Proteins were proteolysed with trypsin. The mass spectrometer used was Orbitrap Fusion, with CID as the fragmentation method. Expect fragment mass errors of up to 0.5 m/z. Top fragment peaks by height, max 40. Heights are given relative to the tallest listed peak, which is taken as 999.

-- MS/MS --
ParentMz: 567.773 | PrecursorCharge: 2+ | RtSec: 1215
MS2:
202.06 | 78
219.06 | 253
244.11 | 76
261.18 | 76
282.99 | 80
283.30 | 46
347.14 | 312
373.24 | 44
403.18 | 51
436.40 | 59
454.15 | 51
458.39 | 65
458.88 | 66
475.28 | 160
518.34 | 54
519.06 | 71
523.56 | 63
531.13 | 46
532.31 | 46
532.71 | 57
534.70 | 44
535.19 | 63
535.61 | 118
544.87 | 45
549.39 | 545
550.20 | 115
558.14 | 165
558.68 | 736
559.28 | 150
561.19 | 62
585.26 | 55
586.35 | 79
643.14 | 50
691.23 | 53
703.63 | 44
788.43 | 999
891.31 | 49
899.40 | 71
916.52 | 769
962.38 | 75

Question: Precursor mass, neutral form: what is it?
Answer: 1133.531 Da = 2 × (m/z − 1.00728).

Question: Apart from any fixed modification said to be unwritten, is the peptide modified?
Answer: The answer is yes: oxidation on M2.

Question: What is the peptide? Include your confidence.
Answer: {"AM[+15.9949]QPSETLNK": "99%"}

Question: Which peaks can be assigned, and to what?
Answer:
- y7, 788.43
- y8, 916.52
- parent-H2O 2+, 558.68
- b3, 347.14
- b2, 219.06
- y4, 475.28
- y5-H2O, 586.35
- b2-NH3, 202.06
- y2-NH3, 244.11
- y2, 261.18
- y8-NH3, 899.40
- y8 2+, 458.88
- y9 2+, 532.31
- b5, 531.13

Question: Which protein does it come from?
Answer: Isocitrate dehydrogenase (NADP(+)) (AB1Y20_004663, A0AB34IZW7), residues 734 to 743.

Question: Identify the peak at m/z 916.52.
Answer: The peak at m/z 916.52 is assigned to y8, which represents the last 8 residues (QPSETLNK), charge 1+.

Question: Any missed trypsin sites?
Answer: Missed sites: 0.

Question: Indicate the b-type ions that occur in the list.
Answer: b2, b3 and b5.